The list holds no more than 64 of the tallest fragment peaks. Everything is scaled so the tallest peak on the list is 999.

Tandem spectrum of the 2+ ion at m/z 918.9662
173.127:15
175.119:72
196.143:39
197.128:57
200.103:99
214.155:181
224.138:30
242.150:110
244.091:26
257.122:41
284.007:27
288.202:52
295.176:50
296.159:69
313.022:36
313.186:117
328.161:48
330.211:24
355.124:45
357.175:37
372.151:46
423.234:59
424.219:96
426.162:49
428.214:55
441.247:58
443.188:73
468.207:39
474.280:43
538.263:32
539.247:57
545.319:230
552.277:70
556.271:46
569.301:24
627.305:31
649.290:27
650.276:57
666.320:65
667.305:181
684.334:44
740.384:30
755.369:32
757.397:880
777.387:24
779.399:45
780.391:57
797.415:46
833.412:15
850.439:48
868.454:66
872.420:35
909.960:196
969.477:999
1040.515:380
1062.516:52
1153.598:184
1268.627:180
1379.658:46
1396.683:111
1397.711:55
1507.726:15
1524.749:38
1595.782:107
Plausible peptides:
1. QIAQQDLAPDPDAWLR (prob. 99%)
Calculated monoisotopic mass: 1835.9166 Da
Precursor error: +0.7 ppm
Share of listed intensity explained: 88%
Backbone bonds with an ion: 13 of 15
Source protein: Fanconi anemia group E protein (FANCE, Q9HB96)
Organism: Homo sapiens
Measured neutral mass: 1835.918 Da
What each peak is: 969.477: y8; 757.397: y6; 1040.515: y9; 545.319: y4; 909.960: precursor-H2O^2; 1153.598: y10; 214.155: a2; 667.305: b6-NH3; 1268.627: y11; 313.186: b3; 1396.683: y12; 242.150: b2; 1595.782: y14; 200.103: int AQ; 424.219: b4-NH3; 443.188: int AQQD; 175.119: y1; 552.277: b5-NH3; 296.159: b3-NH3; 868.454: b8; 666.320: b6-H2O; 423.234: b4-H2O; 441.247: b4; 780.391: b7-NH3; 428.214: int QDLA; 288.202: y2; 1062.516: b10-H2O; 295.176: b3-H2O; 328.161: int AQQ; 850.439: b8-H2O; 372.151: int QQD; 797.415: b7; 1379.658: y12-NH3; 779.399: b7-H2O; 684.334: b6; 474.280: y3; 257.122: int QQ; 1524.749: y13; 357.175: int QDL; 872.420: y7; 224.138: b2-H2O; 244.091: int QD; 569.301: b5; 1507.726: y13-NH3

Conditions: Source organism: Homo sapiens. Fragment ions were generated by HCD.